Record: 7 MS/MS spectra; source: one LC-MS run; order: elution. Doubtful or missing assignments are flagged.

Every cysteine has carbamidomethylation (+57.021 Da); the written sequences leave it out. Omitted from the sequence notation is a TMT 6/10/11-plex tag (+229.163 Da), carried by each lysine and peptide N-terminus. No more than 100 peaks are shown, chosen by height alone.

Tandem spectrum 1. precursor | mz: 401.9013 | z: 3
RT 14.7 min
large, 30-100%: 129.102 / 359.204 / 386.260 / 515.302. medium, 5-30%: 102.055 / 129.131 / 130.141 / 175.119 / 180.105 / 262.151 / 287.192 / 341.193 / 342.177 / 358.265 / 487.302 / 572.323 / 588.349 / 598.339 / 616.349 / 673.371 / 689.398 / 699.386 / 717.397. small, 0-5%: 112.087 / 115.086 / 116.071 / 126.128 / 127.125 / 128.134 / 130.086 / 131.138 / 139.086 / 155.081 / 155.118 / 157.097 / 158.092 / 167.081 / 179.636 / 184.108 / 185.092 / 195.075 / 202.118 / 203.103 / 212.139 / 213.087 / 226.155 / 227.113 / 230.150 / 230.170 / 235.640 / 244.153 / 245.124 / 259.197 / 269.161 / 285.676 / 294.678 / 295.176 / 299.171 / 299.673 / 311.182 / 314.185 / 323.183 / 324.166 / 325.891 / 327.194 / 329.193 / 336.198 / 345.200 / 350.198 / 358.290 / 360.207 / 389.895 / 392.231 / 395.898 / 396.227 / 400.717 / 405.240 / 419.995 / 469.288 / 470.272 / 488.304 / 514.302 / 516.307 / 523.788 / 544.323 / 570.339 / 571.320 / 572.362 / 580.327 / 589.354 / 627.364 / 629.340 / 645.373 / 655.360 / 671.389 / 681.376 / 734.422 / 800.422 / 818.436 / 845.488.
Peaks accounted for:
175.119	y1
588.349	y5
294.678	y5^2
717.397	y6
359.204	y6^2
487.302	b3
616.349	b4
158.092	y1-17
570.339	y5-18
571.320	y5-17
285.676	y5-18^2
699.386	y6-18
350.198	y6-18^2
598.339	b4-18
395.898	parent-18^3
396.227	parent-17^3
102.055	imm E
112.087	imm R-17
230.170	cleaved tag
126.128	reporter
127.125	reporter
128.134	reporter
129.131	reporter
130.141	reporter
131.138	reporter
488.304	b3 iso1
589.354	y5 iso1
Best candidate: AVSEVSINR
Certainty: 70%
Alternative assignments: none of these (30%)

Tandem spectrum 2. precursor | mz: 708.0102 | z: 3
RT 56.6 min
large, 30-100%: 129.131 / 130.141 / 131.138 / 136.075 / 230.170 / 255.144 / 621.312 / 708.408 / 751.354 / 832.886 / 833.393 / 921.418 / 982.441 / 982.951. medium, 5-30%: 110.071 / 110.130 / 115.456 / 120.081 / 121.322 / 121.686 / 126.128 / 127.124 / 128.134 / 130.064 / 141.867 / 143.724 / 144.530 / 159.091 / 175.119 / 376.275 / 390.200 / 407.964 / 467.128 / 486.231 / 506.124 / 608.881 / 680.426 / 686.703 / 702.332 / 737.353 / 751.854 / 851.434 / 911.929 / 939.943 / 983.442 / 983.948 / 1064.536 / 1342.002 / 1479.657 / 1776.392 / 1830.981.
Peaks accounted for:
175.119	y1
621.312	y4
921.418	y7
1479.657	y12
390.200	b1
751.354	b11^2
832.886	b12^2
255.144	y2-17
851.434	b5-17
702.332	parent-17^3
120.081	imm F
136.075	imm Y
159.091	imm W
230.170	cleaved tag
126.128	reporter
127.124	reporter
128.134	reporter
129.131	reporter
130.141	reporter
131.138	reporter
751.854	b11^2 iso1
833.393	b12^2 iso1
Best candidate: CPRPQGFENGEYWPR
Certainty: 90%
PTMs: only the fixed ones; Calculated monoisotopic mass: 2121.0053 Da; Share of listed intensity explained: 56%; Cleavages seen: 6 of 14

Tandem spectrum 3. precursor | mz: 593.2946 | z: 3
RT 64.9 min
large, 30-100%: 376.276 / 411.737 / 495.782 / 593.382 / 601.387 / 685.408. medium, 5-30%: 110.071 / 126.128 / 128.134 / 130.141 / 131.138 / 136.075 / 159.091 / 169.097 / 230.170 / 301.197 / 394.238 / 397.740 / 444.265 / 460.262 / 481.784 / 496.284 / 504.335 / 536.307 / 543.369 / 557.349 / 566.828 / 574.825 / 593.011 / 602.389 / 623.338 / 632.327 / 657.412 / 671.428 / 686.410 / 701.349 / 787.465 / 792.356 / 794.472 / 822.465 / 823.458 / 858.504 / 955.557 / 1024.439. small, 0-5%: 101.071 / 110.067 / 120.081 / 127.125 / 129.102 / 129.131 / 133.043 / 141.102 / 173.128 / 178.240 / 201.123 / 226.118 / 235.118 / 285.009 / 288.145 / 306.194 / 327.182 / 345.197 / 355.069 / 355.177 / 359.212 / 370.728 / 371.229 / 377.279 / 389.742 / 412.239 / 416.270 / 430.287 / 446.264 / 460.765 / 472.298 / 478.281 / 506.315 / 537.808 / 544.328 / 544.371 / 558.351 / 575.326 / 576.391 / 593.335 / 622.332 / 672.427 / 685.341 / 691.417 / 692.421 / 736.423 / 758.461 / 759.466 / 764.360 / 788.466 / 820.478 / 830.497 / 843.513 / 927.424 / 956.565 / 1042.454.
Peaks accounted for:
376.276	y1
536.307	y2
623.338	y3
736.423	y4
823.458	y5
359.212	b1
472.298	b2
632.327	b3
792.356	b4
1042.454	b6
1024.439	b6-18
764.360	a4
133.043	imm C(cam)
136.075	imm Y
230.170	cleaved tag
126.128	reporter
127.125	reporter
128.134	reporter
129.131	reporter
130.141	reporter
131.138	reporter
377.279	y1 iso1
Best candidate: EICCYSISCK
Certainty: 99%
PTMs: only the fixed ones; Calculated monoisotopic mass: 1776.8614 Da; Share of listed intensity explained: 23%; Cleavages seen: 9 of 9
Likely co-fragmented peptide: DVLQHPAWPQK, charge 3, m/z 593.01; its peaks: b2 444.265, y2 504.335, b3 557.349, y3 601.387, b4 685.408, y4 787.465, b5 822.465, y5 858.504, y6 955.557

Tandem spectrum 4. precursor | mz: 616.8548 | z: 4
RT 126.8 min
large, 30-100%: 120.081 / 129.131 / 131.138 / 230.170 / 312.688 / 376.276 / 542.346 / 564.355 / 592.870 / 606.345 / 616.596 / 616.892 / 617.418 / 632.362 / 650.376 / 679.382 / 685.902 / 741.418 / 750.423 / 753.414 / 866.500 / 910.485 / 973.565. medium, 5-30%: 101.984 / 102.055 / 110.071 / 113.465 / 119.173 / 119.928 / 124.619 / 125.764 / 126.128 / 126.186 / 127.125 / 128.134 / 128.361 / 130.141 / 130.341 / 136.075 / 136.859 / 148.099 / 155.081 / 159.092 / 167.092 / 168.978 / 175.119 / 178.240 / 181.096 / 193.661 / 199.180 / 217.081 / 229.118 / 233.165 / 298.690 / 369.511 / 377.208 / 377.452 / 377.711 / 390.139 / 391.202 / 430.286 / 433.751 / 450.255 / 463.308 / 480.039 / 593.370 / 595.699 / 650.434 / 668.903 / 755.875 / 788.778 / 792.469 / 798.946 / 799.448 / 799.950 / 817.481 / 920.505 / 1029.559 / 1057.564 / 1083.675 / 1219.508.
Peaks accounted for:
376.276	y1
1083.675	y8
542.346	y8^2
592.870	y9^2
685.902	y11^2
750.423	y12^2
606.345	b4
753.414	b5
866.500	b6
741.418	y12-18^2
102.055	imm E
120.081	imm F
230.170	cleaved tag
126.128	reporter
127.125	reporter
128.134	reporter
129.131	reporter
130.141	reporter
131.138	reporter
593.370	y9^2 iso1
Best candidate: AFTGFIVEADTPGVQIGRK
Certainty: 99%
PTMs: only the fixed ones; Calculated monoisotopic mass: 2463.3891 Da; Share of listed intensity explained: 38%; Cleavages seen: 8 of 18

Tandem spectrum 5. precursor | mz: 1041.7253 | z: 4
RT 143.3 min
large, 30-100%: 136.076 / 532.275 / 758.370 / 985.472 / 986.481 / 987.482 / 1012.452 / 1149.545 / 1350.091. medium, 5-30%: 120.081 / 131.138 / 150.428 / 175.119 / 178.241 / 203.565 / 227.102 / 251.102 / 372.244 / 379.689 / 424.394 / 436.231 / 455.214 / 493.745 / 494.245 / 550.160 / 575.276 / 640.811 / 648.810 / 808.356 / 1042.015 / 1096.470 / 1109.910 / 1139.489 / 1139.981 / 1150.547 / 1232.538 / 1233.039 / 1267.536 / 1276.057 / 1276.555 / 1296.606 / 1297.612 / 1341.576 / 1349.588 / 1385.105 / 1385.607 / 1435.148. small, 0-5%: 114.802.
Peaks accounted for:
175.119	y1
808.356	y7
1012.452	y9
1139.489	y21^2
1232.538	y23^2
1276.057	y24^2
1349.588	y25^2
1385.105	y26^2
372.244	b2
532.275	b3
758.370	b5
986.481	b7
1149.545	b8
1296.606	b9
1267.536	y24-17^2
227.102	internal PE
455.214	internal PELD
120.081	imm F
136.076	imm Y
131.138	reporter
987.482	b7 iso1
1139.981	y21^2 iso1
1150.547	b8 iso1
1233.039	y23^2 iso1
1276.555	y24^2 iso1
1297.612	b9 iso1
1350.091	y25^2 iso1
1385.607	y26^2 iso1
Best candidate: AACPELDYFVAFSSVSCGRGNAGQTNYGFANSTMER
Certainty: 90%
PTMs: only the fixed ones; Calculated monoisotopic mass: 4162.8774 Da; Share of listed intensity explained: 71%; Cleavages seen: 14 of 35

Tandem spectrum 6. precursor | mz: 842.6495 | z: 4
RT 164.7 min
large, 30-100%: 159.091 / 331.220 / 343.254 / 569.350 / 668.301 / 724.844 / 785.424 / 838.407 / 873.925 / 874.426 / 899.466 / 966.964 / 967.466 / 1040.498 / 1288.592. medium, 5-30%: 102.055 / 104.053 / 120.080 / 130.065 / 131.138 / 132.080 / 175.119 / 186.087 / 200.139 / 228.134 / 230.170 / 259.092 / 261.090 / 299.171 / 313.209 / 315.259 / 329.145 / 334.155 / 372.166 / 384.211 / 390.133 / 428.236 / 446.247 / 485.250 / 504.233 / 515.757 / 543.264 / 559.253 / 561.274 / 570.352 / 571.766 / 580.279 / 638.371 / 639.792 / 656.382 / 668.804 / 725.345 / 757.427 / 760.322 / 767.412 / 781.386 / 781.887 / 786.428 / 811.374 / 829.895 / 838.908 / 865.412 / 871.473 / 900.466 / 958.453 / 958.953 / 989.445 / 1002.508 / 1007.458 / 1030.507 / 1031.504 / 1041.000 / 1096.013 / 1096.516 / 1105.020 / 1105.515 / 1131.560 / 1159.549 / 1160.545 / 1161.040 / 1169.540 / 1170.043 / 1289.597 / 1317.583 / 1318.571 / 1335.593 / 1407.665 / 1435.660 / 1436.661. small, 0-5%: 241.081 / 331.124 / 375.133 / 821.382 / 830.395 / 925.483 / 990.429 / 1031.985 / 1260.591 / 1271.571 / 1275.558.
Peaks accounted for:
175.119	y1
331.220	y2
446.247	y3
561.274	y4
1007.458	y8
504.233	y8^2
639.792	y11^2
1335.593	y12
668.301	y12^2
724.844	y13^2
781.386	y14^2
838.407	y15^2
873.925	y16^2
966.964	y17^2
1040.498	y18^2
1105.020	y19^2
1169.540	y20^2
343.254	b1
569.350	b3
656.382	b4
785.424	b5
899.466	b6
1030.507	b7
1159.549	b8
1288.592	b9
1435.660	b10
313.209	y2-18
428.236	y3-18
543.264	y4-18
760.322	y6-17
989.445	y8-18
990.429	y8-17
1317.583	y12-18
1318.571	y12-17
829.895	y15-17^2
865.412	y16-17^2
958.453	y17-17^2
1031.985	y18-17^2
1096.013	y19-18^2
638.371	b4-18
767.412	b5-18
1271.571	b9-17
315.259	a1
757.427	a5
871.473	a6
1002.508	a7
1131.560	a8
1260.591	a9
1407.665	a10
186.087	internal AN
200.139	internal NL-28
228.134	internal NL
241.081	internal EE-18
259.092	internal EE
261.090	internal ME
299.171	internal ANL
329.145	internal GGVD
331.124	internal SEN
334.155	internal FW
372.166	internal WAN
375.133	internal ENM
390.133	internal MEE
485.250	internal WANL
102.055	imm E
104.053	imm M
120.080	imm F
159.091	imm W
230.170	cleaved tag
131.138	reporter
570.352	b3 iso1
668.804	y12^2 iso1
725.345	y13^2 iso1
781.887	y14^2 iso1
786.428	b5 iso1
830.395	y15-17^2 iso1
838.908	y15^2 iso1
874.426	y16^2 iso1
900.466	b6 iso1
958.953	y17-17^2 iso1
967.466	y17^2 iso1
1031.504	b7 iso1
1041.000	y18^2 iso1
1096.516	y19-18^2 iso1
1105.515	y19^2 iso1
1160.545	b8 iso1
1170.043	y20^2 iso1
1289.597	b9 iso1
1436.661	b10 iso1
Best candidate: LPESENMEEFWANLIGGVDMVTDDDRR
Certainty: 99%
PTMs: only the fixed ones; Calculated monoisotopic mass: 3366.5699 Da; Share of listed intensity explained: 94%; Cleavages seen: 20 of 26

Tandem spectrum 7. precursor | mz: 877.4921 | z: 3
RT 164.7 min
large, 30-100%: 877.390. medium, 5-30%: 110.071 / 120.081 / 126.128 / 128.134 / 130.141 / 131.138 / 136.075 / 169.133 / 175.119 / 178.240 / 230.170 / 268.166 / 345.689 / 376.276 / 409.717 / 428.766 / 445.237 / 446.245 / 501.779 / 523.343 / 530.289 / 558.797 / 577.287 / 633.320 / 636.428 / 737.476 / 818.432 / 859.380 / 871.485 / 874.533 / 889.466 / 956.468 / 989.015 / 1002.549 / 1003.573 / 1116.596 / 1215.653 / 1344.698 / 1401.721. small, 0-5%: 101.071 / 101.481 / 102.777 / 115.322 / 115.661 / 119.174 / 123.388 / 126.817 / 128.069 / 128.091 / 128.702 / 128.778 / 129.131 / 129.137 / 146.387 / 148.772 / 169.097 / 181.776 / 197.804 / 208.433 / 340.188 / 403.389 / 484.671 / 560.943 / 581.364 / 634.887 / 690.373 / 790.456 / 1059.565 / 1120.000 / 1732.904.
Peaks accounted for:
376.276	y1
523.343	y2
636.428	y3
737.476	y4
874.533	y5
1003.573	y6
446.245	b2
577.287	b3
690.373	b4
818.432	b5
889.466	b6
1002.549	b7
1059.565	b8
1116.596	b9
1215.653	b10
1344.698	b11
1401.721	b12
428.766	y5-18^2
634.887	y9-18^2
989.015	b17-18^2
871.485	parent-18^3
101.071	imm Q
110.071	imm H
120.081	imm F
230.170	cleaved tag
126.128	reporter
128.134	reporter
129.131	reporter
129.137	reporter
130.141	reporter
131.138	reporter
Best candidate: TDMIQALGGVEGILEHTLFK
Certainty: 99%
PTMs: only the fixed ones; Calculated monoisotopic mass: 2629.4555 Da; Share of listed intensity explained: 53%; Cleavages seen: 17 of 19

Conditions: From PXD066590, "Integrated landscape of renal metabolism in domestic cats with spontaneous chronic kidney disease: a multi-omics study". The origin of the sample is Felis catus. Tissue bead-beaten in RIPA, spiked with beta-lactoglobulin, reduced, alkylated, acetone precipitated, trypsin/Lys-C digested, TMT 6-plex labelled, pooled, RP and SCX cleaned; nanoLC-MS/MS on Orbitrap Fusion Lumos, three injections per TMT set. Sample details: material: kidney medulla. The protease used was trypsin. Acquisition instrument: Orbitrap Fusion Lumos.